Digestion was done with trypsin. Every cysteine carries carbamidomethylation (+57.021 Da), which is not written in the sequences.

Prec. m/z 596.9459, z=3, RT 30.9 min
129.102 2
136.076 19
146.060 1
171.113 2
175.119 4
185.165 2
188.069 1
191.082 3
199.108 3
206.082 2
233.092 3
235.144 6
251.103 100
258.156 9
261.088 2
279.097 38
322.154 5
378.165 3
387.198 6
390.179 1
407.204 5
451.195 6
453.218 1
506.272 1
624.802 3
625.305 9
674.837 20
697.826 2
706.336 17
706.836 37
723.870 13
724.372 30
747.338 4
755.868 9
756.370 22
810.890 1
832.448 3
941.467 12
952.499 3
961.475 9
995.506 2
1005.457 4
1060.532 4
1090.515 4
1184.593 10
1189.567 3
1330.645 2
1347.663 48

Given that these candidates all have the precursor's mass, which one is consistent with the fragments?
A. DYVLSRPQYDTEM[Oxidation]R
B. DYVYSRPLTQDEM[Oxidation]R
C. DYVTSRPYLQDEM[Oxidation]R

B; DYVYSRPLTQDEM[Oxidation]R.

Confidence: 99%
Fragment matches:
  175.119 y1
  322.154 y2
  451.195 y3
  1005.457 y8
  624.802 y10^2
  706.336 y11^2
  755.868 y12^2
  279.097 b2
  378.165 b3
  258.156 y2-64
  387.198 y3-64
  941.467 y8-64
  1184.593 y10-64
  1347.663 y11-64
  697.826 y11-17^2
  723.870 y12-64^2
  261.088 b2-18
  251.103 a2
  407.204 internal YSR
  506.272 internal VYSR
  136.076 Y immonium